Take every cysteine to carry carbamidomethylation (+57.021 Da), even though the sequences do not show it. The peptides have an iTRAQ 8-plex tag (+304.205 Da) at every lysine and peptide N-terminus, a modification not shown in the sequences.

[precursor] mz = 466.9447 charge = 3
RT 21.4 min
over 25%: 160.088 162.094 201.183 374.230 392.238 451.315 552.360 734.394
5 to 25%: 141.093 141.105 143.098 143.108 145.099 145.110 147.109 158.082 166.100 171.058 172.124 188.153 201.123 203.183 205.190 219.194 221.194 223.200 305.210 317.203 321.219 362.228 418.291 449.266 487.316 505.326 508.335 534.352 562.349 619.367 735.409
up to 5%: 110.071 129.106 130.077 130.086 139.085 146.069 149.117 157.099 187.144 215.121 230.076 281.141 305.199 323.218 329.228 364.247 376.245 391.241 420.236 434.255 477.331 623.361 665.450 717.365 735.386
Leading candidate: SLNDITK
Posterior probability: 90%
Close rivals: none
Mods: only the fixed ones
Calculated mass: 1397.8340 Da
Mass error: -15.5 ppm
Explained intensity: 35%
Bond coverage: 6 of 6
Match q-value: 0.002
Source protein: ATP synthase peripheral stalk subunit OSCP, mitochondrial (Atp5po, Q9DB20)
Position in protein: 91-97
Species: Mus musculus
Order not fixed by the main ion series: none
Matched peaks:
y1+	451.315
y2+	552.360
y3+	665.450
b1+	392.238
b2+	505.326
b3+	619.367
b4+	734.394
y2-H2O+	534.352
b2-H2O+	487.316
b4-NH3+	717.365
a1+	364.247
a2+	477.331
whole tag	305.210

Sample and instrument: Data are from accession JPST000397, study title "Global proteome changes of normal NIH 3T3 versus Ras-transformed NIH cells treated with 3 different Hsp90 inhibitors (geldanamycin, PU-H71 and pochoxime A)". Organism(s): Mus musculus. Protease used: trypsin. Tandem mass spectra were obtained on TripleTOF 5600.